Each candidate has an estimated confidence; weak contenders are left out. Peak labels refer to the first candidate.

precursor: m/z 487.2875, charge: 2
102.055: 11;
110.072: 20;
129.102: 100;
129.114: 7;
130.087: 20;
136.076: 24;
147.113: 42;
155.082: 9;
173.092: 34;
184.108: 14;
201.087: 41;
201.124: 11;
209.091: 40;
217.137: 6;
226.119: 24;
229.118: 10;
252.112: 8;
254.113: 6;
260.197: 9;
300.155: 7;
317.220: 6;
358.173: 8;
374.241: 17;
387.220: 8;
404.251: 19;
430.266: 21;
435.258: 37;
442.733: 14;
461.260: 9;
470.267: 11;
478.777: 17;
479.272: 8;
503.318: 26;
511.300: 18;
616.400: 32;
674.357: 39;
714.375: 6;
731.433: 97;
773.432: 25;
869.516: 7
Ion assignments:
ion	m/z
y1 +K	147.113
y2 +L	260.197
y3 +G	317.220
y4 +S	404.251
y5 +V	503.318
y6 +I	616.400
y7 +D	731.433
y8++ +K	430.266
b3 +NKD	358.173
b7	714.375
y1-H2O	129.102
y1-NH3	130.087
y4-NH3	387.220
b2-NH3	226.119
prec-NH3++	478.777
Proposed peptide: NKDIVSGLK (prob. 0.99)
Molecular formula: C42H76N12O14 | Calculated monoisotopic mass: 972.5604 Da | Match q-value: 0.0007 | Precursor neutral mass: 972.560 Da | Termini: one end was not made by the enzyme

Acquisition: The analysed material came from Mus musculus. Peptides were produced with trypsin as the protease. For these measurements the instrument was Orbitrap Exploris 480 and fragmentation was done by HCD.